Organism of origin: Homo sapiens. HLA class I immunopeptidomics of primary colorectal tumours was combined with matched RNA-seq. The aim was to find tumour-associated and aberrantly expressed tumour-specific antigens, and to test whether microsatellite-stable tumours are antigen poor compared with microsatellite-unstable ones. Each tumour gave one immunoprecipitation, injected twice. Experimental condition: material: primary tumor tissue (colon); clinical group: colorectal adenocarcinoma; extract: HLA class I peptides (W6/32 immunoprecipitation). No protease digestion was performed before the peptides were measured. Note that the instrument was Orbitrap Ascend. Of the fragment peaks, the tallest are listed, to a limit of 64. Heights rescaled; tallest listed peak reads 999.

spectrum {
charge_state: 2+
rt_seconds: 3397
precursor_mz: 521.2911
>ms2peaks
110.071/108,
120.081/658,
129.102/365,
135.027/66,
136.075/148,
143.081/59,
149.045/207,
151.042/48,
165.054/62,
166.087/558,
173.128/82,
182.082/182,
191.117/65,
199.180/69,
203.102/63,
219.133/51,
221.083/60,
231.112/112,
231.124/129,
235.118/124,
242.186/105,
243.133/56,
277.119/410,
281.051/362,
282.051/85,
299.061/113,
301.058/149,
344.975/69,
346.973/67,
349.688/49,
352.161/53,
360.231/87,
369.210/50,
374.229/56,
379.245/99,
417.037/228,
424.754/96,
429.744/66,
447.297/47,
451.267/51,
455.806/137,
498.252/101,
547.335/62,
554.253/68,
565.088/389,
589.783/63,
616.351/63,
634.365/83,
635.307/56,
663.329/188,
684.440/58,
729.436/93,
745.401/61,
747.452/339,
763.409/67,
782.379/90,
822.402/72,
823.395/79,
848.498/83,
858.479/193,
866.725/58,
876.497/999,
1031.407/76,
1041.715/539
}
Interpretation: LKHPASLEF
Confidence: firm
Molecular formula: C49H76N12O13; Calculated mass: 1040.5655 Da; Bonds covered: 6 of 8; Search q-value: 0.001; From protein: Symplekin (SYMPK, Q92797); Protein positions: 309-317; Species: Homo sapiens; Residues the ladder does not order: L1-K2, P4-A5
Fragment ions:
110.071: Imm-H
120.081: Imm-F
166.087: y1
235.118: internal-HP
242.186: b2
243.133: internal-LE
277.119: y2-H2O
369.210: internal-PASL
374.229: b7 2+
379.245: b3
429.744: b8-H2O 2+
498.252: internal-PASLE
547.335: b5
616.351: b6-H2O
634.365: b6
663.329: y6
729.436: b7-H2O
747.452: b7
782.379: y7-H2O
848.498: a8
858.479: b8-H2O
876.497: b8